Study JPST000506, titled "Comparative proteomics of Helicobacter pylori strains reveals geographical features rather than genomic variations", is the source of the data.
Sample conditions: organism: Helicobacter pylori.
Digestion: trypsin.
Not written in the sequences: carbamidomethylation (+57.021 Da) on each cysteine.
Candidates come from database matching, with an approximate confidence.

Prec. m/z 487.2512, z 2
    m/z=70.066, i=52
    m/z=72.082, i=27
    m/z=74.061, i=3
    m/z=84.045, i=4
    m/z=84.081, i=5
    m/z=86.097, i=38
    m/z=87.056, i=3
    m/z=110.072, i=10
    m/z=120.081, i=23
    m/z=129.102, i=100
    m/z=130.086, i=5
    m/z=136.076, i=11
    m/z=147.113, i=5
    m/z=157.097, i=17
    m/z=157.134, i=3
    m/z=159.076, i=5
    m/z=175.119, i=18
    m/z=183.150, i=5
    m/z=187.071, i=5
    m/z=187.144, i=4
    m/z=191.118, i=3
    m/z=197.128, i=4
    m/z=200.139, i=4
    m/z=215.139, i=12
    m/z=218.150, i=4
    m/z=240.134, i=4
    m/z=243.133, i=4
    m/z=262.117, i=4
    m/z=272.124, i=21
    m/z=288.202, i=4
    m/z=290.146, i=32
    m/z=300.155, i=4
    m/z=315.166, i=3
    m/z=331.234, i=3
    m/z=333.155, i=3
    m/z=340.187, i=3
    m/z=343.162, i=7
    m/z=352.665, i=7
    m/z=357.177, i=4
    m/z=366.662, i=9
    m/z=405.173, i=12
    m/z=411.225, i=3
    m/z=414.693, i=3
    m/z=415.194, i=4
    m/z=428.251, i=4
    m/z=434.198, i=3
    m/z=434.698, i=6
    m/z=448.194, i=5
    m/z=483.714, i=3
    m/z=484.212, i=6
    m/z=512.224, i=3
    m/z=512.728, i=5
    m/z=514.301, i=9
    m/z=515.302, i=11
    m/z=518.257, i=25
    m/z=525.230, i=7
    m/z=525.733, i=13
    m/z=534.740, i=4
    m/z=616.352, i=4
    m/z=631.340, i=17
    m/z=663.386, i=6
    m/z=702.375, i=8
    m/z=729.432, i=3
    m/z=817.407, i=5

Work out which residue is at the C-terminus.
Arginine, i.e. R.

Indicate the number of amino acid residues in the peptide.
Residues: 9.

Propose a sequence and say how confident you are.
- GVDALLDDR (very high)

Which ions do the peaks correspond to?
a2 129.102
immonium L/I 86.097
y2 290.146
immonium V 72.082
y4 518.257
b3 272.124
y1 175.119
y5 631.340
b2 157.097
y3 405.173
y6 702.375
b4 343.162
DA internal 187.071
y7 817.407
DA-CO internal 159.076
DAL internal 300.155
a4 315.166

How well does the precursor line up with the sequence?
m/z (calc) = 487.2511; error = +0.2 ppm.

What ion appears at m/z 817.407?
For m/z 817.407, the assignment is y7: the last 7 residues (DALLDDR), charge 1+.

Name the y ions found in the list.
y1, y2, y3, y4, y5, y6 and y7.

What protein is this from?
Proline--tRNA ligase (proS, P56124, Helicobacter pylori), residues 508 to 516.